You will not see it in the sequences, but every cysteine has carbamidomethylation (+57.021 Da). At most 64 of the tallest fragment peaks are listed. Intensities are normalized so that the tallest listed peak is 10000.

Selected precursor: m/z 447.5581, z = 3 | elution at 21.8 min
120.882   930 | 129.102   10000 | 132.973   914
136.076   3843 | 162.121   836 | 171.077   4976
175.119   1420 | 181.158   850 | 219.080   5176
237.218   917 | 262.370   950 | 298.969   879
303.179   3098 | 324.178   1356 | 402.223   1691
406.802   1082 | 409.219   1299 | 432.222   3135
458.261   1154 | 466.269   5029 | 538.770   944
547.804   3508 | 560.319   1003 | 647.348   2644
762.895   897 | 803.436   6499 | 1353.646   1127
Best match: DMYKGVSKEQR - near certain
Modified residues: none | Elemental formula: C56H93N17O19S | Monoisotopic mass: 1339.6554 Da | Bonds covered: 9 of 10 | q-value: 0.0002
Fragment matches: 803.436 -> y7 | 219.080 -> a2 | 466.269 -> y8++ | 136.076 -> Y immonium | 547.804 -> y9++ | 432.222 -> y3 | 303.179 -> y2 | 647.348 -> y5 | 402.223 -> y7++ | 175.119 -> y1 | 324.178 -> y5++ | 409.219 -> y10+++ | 560.319 -> y4

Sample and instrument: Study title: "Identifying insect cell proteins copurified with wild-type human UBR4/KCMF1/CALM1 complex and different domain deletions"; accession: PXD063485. Material from Trichoplusia ni was analysed. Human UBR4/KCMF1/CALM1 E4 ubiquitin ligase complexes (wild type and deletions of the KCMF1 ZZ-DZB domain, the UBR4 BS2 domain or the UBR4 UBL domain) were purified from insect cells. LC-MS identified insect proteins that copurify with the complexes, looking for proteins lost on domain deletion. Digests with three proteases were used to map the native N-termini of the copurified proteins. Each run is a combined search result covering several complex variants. Protease: Asp-N. Instrument used: Orbitrap Exploris 480. Fragmentation used: HCD.